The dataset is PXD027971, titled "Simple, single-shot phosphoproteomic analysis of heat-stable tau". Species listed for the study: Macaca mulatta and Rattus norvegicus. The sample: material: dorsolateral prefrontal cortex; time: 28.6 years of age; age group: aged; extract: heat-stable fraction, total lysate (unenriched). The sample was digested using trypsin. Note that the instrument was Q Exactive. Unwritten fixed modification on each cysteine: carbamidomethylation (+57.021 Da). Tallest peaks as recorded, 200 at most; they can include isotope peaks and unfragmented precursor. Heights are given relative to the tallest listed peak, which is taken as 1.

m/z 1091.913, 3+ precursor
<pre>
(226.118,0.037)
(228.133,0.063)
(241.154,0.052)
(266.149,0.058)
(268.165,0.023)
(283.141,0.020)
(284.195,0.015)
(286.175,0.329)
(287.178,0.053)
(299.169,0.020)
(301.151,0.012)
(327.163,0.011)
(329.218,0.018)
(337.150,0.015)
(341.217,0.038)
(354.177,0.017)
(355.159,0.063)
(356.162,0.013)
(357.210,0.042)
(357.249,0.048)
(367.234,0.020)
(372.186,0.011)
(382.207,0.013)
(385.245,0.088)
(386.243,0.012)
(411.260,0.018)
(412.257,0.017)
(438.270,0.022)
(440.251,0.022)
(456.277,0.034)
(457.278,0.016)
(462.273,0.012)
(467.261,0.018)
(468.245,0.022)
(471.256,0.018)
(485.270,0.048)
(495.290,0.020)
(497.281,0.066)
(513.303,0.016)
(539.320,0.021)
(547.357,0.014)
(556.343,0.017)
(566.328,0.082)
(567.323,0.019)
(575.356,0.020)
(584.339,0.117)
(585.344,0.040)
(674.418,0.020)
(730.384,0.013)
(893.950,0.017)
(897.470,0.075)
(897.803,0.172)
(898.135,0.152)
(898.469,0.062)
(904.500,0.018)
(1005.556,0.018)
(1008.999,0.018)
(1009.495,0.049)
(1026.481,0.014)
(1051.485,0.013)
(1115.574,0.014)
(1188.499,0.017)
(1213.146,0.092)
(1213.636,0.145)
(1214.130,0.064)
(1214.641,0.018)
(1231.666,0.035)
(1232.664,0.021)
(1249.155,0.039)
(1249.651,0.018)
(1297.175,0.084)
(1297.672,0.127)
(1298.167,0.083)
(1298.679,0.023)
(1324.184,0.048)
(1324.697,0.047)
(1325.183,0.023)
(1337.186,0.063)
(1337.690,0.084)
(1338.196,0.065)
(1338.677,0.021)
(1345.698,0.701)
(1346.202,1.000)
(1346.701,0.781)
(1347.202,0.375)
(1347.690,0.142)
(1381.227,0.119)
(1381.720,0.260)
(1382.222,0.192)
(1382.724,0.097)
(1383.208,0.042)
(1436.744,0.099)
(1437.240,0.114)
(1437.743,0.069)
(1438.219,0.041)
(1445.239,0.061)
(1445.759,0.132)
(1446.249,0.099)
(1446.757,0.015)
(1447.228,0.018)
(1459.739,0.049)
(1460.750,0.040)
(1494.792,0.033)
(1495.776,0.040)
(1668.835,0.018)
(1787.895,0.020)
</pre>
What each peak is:
497.281,y5
1459.739,y14
730.384,y14++
893.950,y17++
1008.999,y19++
1213.146,y23++
1297.175,y25++
1345.698,y26++
1381.227,y27++
1445.239,y28++
1494.792,y29++
286.175,b3
385.245,b4
513.303,b5
584.339,b6
1668.835,y16-NH3
1337.186,y26-NH3++
1436.744,y28-NH3++
268.165,b3-H2O
367.234,b4-H2O
495.290,b5-H2O
566.328,b6-H2O
567.323,b6-NH3
357.249,a4
556.343,a6
226.118,int(PGA)
228.133,int(VQ)
266.149,int(APP)
284.195,int(ALV)
299.169,int(VQA)
341.217,int(LVQ)
412.257,int(ALVQ)
462.273,int(PPAPV)
575.356,int(PPAPVI)
287.178,b3 isotope
585.344,b6 isotope
1297.672,y25++ isotope
1298.167,y25++ 2nd isotope
1298.679,y25++ 3rd isotope
1337.690,y26-NH3++ isotope
1338.196,y26-NH3++ 2nd isotope
1346.202,y26++ isotope
1346.701,y26++ 2nd isotope
1347.202,y26++ 3rd isotope
1381.720,y27++ isotope
1382.222,y27++ 2nd isotope
1382.724,y27++ 3rd isotope
1437.240,y28-NH3++ isotope
1437.743,y28-NH3++ 2nd isotope
1460.750,y14 isotope
Peptide matches:
1) TALVQAPPAPVIVTETPEPAMTSGVYRPPGAR	good
Modifications: none
Elemental formula: C146H237N39O44S
Theoretical neutral mass: 3272.7227 Da
Share of listed intensity explained: 73%
Bonds covered: 10 of 31
Observed mass: 3272.717 Da
Order taken from the database: T1-L3, P8-A9, P10-V13, T14-E15, T16-E18, P19-R27, P28-R32